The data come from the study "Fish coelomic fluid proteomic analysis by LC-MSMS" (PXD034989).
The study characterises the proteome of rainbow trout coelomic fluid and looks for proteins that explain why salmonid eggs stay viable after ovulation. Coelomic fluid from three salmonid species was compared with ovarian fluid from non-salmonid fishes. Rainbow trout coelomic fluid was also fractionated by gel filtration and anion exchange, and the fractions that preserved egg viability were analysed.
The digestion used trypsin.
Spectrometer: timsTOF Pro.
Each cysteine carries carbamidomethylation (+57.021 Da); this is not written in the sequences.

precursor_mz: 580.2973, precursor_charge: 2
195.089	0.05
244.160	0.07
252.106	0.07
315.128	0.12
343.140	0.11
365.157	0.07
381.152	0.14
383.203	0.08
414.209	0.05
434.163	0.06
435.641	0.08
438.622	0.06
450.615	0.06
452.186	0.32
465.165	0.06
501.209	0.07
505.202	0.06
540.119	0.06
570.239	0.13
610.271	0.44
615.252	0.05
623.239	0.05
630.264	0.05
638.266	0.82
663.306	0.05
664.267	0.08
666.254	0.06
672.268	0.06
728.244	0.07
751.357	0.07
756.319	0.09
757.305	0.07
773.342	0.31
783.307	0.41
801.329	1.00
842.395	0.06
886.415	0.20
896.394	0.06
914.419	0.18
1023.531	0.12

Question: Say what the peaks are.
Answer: b6 at 801.33 | b5 at 638.27 | a5 at 610.27 | b6-H2O at 783.31 | b4 at 452.19 | a7 at 886.42 | b7 at 914.42 | b3 at 381.15 | int NEA at 315.13 | b2 at 252.11 | int NEAW at 501.21 | b7-H2O at 896.39

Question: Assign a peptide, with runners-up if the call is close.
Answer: HNEAWYIVK 0.98

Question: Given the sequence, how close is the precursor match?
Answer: The error is -1.8 ppm, given a calculated m/z of 580.2984.